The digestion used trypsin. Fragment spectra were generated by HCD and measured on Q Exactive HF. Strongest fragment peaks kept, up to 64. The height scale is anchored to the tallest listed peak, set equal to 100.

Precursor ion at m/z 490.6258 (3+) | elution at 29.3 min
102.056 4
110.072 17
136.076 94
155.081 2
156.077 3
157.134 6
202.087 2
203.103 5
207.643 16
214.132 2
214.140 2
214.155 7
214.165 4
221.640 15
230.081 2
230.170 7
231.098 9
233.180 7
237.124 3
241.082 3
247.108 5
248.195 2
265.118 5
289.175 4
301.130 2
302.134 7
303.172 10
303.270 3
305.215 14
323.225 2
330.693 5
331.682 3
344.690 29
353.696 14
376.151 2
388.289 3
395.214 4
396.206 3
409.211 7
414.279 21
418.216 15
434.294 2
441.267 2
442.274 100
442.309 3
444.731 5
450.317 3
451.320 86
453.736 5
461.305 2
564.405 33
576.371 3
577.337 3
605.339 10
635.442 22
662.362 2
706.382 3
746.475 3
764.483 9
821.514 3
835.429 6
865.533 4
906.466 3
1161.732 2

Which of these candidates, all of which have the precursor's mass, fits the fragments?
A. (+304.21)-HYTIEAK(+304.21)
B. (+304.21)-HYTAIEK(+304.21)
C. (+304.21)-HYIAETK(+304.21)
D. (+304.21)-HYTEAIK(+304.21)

D, i.e. (+304.21)-HYTEAIK(+304.21).

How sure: confident
Fragment matches: y1 (451.320), y2 (564.405), y3 (635.442), y4 (764.483), y5 (865.533), b1 (442.274), b1²⁺ (221.640), b2 (605.339), b2²⁺ (303.172), b3 (706.382), b3²⁺ (353.696), b4 (835.429), b4²⁺ (418.216), b5 (906.466), b5²⁺ (453.736), y1-NH3 (434.294), y4-H2O (746.475), b3-H2O²⁺ (344.690), b4-H2O²⁺ (409.211), b5-H2O²⁺ (444.731), a1 (414.279), a2 (577.337), int(TE-CO) (203.103), int(TE) (231.098), int(YT-CO) (237.124), int(YT-H2O) (247.108), int(YT) (265.118), int(TEA) (302.134), immonium E (102.056), immonium H (110.072), immonium Y (136.076), intact tag (305.215)